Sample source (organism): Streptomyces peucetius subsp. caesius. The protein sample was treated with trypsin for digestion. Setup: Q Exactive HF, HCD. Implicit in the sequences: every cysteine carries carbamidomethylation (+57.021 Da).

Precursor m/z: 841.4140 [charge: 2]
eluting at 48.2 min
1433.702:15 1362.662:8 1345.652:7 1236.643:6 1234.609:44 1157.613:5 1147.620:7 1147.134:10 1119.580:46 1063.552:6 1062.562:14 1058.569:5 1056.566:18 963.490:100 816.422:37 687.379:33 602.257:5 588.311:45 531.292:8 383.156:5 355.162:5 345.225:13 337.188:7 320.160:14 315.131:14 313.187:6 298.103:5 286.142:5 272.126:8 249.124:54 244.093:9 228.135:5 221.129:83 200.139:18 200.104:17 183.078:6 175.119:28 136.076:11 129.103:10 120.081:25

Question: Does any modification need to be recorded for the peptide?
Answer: Negative.

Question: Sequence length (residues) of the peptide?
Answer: 16 residues.

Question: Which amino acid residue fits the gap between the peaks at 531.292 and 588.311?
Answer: Measured gap 57.019 versus residue mass 57.021: a match to glycine (G).

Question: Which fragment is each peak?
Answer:
ion	m/z
imm F	120.081
y1	175.119
int. AQ	200.104
a2	221.129
int. QD	244.093
b2	249.124
int. DGV	272.126
int. EVG	286.142
int. AQD	315.131
b3	320.160
y3	345.225
y5	531.292
y6	588.311
b6-H2O	602.257
y7	687.379
y8	816.422
y9	963.490
y10	1062.562
y11	1119.580
y12	1234.609
y13	1362.662
y14	1433.702

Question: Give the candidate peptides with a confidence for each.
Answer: TFAQDGVFEVGGEAVR (confident)